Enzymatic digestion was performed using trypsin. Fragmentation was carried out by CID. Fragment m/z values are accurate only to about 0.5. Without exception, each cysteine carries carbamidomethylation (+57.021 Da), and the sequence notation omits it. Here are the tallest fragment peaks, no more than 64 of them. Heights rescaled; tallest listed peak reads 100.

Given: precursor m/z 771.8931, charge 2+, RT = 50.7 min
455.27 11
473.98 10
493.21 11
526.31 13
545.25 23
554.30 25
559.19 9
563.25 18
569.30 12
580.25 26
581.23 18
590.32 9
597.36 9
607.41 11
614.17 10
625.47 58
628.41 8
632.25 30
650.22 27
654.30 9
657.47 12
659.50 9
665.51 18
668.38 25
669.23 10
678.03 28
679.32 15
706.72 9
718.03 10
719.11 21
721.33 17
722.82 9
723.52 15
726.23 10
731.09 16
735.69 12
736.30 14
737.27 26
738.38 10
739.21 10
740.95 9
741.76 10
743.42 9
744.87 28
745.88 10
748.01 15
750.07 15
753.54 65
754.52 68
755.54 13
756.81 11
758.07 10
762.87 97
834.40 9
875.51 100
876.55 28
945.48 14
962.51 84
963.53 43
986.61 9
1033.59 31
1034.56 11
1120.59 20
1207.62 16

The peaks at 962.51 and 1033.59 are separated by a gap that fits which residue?
Delta = 71.08; match: alanine (A) (residue mass 71.04).

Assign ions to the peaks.
493.21 y5; 580.25 y6; 679.32 y7; 875.51 y9; 962.51 y10; 1033.59 y11; 1120.59 y12; 1207.62 y13; 678.03 y14(2+); 581.23 b6; 668.38 b7; 650.22 b7-H2O; 563.25 b6-H2O or y6-NH3; 945.48 b10-H2O or y10-NH3; 762.87 precursor-H2O(2+); 669.23 b7 isotope; 876.55 y9 isotope; 1034.56 y11 isotope

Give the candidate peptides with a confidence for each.
  STFSSASPVVSGAFAK: confident

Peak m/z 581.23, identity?
The ion observed at m/z 581.23 is b6. It represents the first 6 residues (STFSSA), charge 1+.